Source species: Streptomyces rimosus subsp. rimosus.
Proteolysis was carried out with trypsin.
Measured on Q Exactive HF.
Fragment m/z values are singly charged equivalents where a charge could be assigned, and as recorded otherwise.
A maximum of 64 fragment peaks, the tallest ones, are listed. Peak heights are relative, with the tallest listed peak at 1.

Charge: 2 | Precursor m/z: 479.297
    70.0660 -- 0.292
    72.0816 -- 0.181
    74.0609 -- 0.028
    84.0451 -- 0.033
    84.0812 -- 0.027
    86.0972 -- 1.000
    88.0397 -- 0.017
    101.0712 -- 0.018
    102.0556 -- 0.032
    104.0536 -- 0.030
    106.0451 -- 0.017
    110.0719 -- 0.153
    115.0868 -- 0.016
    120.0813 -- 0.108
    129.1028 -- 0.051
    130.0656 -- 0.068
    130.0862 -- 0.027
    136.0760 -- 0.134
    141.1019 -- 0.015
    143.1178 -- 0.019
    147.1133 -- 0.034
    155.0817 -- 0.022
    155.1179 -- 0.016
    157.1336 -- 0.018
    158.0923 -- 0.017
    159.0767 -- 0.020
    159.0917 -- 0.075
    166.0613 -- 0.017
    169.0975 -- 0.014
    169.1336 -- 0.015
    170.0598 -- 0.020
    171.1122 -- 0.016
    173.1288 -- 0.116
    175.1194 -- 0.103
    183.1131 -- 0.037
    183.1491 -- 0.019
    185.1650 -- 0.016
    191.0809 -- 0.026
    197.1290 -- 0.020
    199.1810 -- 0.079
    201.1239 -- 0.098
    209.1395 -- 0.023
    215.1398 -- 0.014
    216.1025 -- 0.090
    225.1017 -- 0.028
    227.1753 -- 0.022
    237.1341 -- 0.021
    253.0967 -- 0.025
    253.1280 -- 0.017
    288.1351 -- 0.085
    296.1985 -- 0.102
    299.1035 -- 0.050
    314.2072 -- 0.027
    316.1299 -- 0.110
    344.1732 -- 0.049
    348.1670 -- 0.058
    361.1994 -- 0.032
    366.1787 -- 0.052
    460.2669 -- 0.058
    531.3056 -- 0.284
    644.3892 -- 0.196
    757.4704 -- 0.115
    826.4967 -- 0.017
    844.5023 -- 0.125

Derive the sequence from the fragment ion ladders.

The neutral mass is 956.579 Da for the 2+ precursor at m/z 479.297.

The y series goes from the C-terminus, and its starting value is water plus a proton (19.018):
y1 175.1194: +156.1016 = R
y2 361.1994: +186.0800 = W
y3 460.2669: +99.0675 = V
y4 531.3056: +71.0387 = A
y5 644.3892: +113.0836 = L/I
y6 757.4704: +113.0812 = L/I
y7 844.5023: +87.0319 = S
Delta (MH+ - last y): 113.08 = L/I

b series | from N-terminus | start H+ (1.007):
b2 201.1239: +200.1166 = a gap (could be L/I + S, or T + V, in either order)
b3 314.2072: +113.0833 = L/I

The spectrum is assigned to LSLIAVWR, calculated mass 956.581 Da. Caveat: nothing in these steps tells L from I.

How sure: 0.99
Identified fragments: {"86.0972": "imm. L/I", "531.3056": "y4", "644.3892": "y5", "72.0816": "imm. V", "844.5023": "y7", "173.1288": "a2", "757.4704": "y6", "175.1194": "y1", "296.1985": "b3-H2O", "201.1239": "b2", "199.1810": "int. LI-CO", "159.0917": "imm. W", "460.2669": "y3", "344.1732": "y2-NH3", "183.1131": "b2-H2O", "361.1994": "y2", "314.2072": "b3", "227.1753": "int. LI", "143.1178": "int. AV-CO", "158.0923": "y1-NH3", "826.4967": "y7-H2O", "171.1122": "int. AV"}